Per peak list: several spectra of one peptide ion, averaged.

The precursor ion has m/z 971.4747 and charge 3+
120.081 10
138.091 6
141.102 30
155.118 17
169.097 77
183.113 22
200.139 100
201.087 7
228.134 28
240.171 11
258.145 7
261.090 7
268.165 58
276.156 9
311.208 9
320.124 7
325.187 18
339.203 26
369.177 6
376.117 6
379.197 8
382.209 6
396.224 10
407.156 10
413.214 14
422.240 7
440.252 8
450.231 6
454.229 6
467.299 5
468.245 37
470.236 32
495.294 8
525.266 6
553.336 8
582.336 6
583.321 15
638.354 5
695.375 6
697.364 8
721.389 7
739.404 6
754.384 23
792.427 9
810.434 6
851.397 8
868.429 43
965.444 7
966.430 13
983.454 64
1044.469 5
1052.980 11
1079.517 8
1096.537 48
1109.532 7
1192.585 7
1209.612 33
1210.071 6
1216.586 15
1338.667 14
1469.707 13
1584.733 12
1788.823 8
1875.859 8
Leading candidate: NLPAVAELGTASGFDMELLDNGNLGHEK (prob. 99%)
PTMs: none
Explained intensity: 82%
Order taken from the database: N1-L2, A6-E7, G9-A11, G13-F14, E27-K28
Assignments: 276.156 is y2, 413.214 is y3, 470.236 is y4, 583.321 is y5, 697.364 is y6, 754.384 is y7, 868.429 is y8, 983.454 is y9, 1096.537 is y10, 1209.612 is y11, 1338.667 is y12, 1469.707 is y13, 1584.733 is y14, 1788.823 is y16, 1875.859 is y17, 1052.980 is y20++, 1109.532 is y21++, 228.134 is b2, 325.187 is b3, 396.224 is b4, 495.294 is b5, 695.375 is b7, 258.145 is y2-H2O, 851.397 is y8-NH3, 966.430 is y9-NH3, 1079.517 is y10-NH3, 1044.469 is y20-NH3++, 379.197 is b4-NH3, 200.139 is a2, 467.299 is a5, 141.102 is int(PA-CO), 169.097 is int(PA), 201.087 is int(AE), 261.090 is int(ME), 268.165 is int(PAV), 320.124 is int(GFD), 339.203 is int(PAVA), 376.117 is int(DME), 407.156 is int(SGFD), 468.245 is int(PAVAE), 120.081 is imm. F

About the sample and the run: The specimen is from Escherichia coli. Dissociation method: HCD.